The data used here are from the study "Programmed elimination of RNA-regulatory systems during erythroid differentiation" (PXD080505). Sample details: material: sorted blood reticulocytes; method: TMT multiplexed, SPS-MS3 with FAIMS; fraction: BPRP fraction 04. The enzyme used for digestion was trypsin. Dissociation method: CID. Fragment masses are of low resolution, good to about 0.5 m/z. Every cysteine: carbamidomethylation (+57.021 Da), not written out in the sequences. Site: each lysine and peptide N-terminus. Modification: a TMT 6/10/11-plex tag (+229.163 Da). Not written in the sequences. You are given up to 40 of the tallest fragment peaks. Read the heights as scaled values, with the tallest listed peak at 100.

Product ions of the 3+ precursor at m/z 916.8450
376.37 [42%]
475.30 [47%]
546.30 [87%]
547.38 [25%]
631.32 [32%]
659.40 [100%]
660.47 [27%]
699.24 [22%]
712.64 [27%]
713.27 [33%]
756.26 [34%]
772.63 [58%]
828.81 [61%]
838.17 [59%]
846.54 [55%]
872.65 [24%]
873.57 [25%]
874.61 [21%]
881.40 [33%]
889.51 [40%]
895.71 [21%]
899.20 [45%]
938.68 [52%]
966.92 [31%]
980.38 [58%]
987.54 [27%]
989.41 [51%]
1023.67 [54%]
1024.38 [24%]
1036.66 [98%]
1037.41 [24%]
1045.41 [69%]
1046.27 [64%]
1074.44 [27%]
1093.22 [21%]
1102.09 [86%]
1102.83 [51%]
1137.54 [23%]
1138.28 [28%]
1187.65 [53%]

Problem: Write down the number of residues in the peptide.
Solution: Length: 18 residues.

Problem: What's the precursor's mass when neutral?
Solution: It is 2747.513 Da, since (m/z − 1.00728) × 3 gives that value.

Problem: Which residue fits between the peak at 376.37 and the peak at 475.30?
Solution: Gap 98.93: valine (V), residue mass 99.07.

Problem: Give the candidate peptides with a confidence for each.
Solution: KGTEICNYSYSNTILAVK
Estimated probability: 99%

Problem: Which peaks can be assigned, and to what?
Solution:
376.37,y1
475.30,y2
546.30,y3
659.40,y4
772.63,y5
873.57,y6
1074.44,y8
631.32,b7^2
756.26,b9^2
838.17,b10^2
938.68,b12^2
989.41,b13^2
1045.41,b14^2
1102.09,b15^2
1137.54,b16^2
1093.22,b15-18^2
872.65,b11-18^2 or y13-18^2
881.40,y13^2 or b11^2
987.54,b5 or y7
547.38,y3 isotope
660.47,y4 isotope

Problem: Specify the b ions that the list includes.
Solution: b7, b9, b10, b12, b13, b14, b15 and b16.

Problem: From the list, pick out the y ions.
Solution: y1, y2, y3, y4, y5, y6 and y8.